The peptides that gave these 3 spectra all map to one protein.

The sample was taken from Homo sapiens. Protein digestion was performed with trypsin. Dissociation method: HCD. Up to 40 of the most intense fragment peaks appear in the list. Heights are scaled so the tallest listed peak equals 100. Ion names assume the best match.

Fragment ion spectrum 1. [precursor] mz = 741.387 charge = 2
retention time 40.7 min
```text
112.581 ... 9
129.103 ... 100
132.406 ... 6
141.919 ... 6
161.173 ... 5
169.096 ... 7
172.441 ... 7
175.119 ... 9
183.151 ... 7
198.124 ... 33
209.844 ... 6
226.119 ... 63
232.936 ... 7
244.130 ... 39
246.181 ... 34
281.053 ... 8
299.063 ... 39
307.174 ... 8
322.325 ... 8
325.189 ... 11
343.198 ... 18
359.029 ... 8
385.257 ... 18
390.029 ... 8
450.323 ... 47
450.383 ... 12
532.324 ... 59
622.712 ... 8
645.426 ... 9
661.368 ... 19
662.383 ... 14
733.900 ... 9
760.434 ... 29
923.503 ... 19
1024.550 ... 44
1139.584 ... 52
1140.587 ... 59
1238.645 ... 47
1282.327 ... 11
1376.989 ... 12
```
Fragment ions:
175.12 → y1
226.12 → b2-H2O
244.13 → b2
325.19 → b3-H2O
343.20 → b3
385.26 → y3
532.32 → y4
661.37 → y5
760.43 → y6
923.50 → y7
1024.55 → y8
1139.58 → y9
1140.59 → y9 M+1
1238.65 → y10
Suggested sequence: N(deam)KVDTYVEFPLR, secure

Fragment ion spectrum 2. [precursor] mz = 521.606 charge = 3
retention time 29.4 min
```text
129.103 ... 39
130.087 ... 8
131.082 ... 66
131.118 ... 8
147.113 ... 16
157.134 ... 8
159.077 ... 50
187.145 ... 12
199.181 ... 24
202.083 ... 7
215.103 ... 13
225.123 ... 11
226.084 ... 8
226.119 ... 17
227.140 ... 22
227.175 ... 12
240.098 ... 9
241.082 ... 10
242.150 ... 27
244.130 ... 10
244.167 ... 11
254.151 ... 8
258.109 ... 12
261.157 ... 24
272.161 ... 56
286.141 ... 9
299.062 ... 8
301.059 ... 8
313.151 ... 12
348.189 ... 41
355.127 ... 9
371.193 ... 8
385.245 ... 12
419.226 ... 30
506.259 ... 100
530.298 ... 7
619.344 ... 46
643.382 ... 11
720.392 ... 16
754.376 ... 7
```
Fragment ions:
129.10 → y1-H2O
130.09 → y1-NH3
131.08 → y2^2
147.11 → y1
159.08 → b2
199.18 → int. IL-CO
202.08 → int. NS
227.18 → int. IL
240.10 → int. QE-H2O
242.15 → int. LQ
244.13 → y2-NH3
244.17 → a3
254.15 → b3-H2O
258.11 → int. QE
261.16 → y2
272.16 → b3
348.19 → y3
371.19 → int. LQE
385.25 → b4
419.23 → y4
506.26 → y5
619.34 → y6
720.39 → y7
Suggested sequence: SAILQENSTLSASNK, secure

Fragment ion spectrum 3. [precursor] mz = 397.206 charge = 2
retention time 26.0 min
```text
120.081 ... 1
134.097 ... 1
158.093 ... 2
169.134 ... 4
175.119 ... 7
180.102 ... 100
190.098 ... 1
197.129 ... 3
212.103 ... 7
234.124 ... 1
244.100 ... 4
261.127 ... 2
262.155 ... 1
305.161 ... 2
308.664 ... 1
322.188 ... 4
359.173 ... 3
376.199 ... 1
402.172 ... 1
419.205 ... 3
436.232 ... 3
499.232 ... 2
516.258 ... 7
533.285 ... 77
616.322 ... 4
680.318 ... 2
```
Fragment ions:
120.08 → imm F
158.09 → y1-NH3
175.12 → y1
197.13 → b2-CH4SO
212.10 → int. PN
261.13 → b2
305.16 → y2-NH3
322.19 → y2
359.17 → int. PNF
419.21 → y3-NH3
436.23 → y3
516.26 → y4-NH3
533.29 → y4
616.32 → y5-CH4SO
680.32 → y5
Suggested sequence: IM(ox)PNFR, secure

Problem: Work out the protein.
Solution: Ubiquitin carboxyl-terminal hydrolase 3 (USP3, Q9Y6I4).

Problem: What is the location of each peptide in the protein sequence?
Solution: IMPNFR (249-254), SAILQENSTLSASNK (286-300), NKVDTYVEFPLR (422-433).

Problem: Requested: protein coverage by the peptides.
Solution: 6% (33 of 520 residues).